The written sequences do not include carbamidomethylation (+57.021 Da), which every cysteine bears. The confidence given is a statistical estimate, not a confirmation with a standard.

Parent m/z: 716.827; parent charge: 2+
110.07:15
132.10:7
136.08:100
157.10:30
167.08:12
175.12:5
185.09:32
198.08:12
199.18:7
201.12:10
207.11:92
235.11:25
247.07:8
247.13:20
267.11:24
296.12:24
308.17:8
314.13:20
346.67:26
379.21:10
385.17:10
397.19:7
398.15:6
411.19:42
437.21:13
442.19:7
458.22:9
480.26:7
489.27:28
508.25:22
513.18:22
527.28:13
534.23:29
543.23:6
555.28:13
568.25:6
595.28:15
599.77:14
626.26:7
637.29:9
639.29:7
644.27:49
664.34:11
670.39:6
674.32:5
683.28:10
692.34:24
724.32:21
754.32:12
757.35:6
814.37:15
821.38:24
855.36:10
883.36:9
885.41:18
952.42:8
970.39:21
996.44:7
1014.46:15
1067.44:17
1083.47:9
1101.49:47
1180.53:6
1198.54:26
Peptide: YAPSEAGLHEMDI
Match confidence: very high, 99%
Modifications: none
Theoretical neutral mass: 1431.6340 Da
Explained intensity: 62%
Protein match: Filamin-A (FLNA, P21333)
Position in protein: 1832-1844
Observed mass: 1431.639 Da
Order not shown by the fragments: Y1-A2, H9-M11
Peak annotations: 110.07 is Imm-H; 132.10 is y(1); 136.08 is Imm-Y; 157.10 is int. PS-CO; 167.08 is int. PS-H2O; 185.09 is int. PS; 207.11 is a(2); 235.11 is b(2); 247.07 is int. MD; 247.13 is y(2); 267.11 is int. HE; 296.12 is int. PSE-H2O; 308.17 is int. GLH; 314.13 is int. PSE; 379.21 is int. AGLH; 385.17 is int. APSE; 398.15 is int. HEM; 437.21 is int. GLHE; 442.19 is int. PSEAG; 513.18 is int. HEMD; 555.28 is int. PSEAGL; 599.77 is y(11)^2+; 626.26 is y(5)-H2O; 644.27 is y(5); 757.35 is y(6); 814.37 is y(7); 885.41 is y(8); 996.44 is y(9)-H2O; 1014.46 is y(9); 1083.47 is y(10)-H2O; 1101.49 is y(10); 1180.53 is y(11)-H2O; 1198.54 is y(11)

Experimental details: The analysed material came from Homo sapiens. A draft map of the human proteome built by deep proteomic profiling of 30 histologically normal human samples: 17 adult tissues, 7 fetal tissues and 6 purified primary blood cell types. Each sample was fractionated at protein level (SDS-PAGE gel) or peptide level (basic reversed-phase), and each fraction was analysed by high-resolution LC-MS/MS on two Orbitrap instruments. Recorded for this sample: clinical group: histologically normal; time: adult; material: gallbladder; extract: basic reversed-phase peptide fractionation; method: basic reversed-phase fractionation, LTQ Orbitrap Elite; fraction: 23. Fragmented by HCD.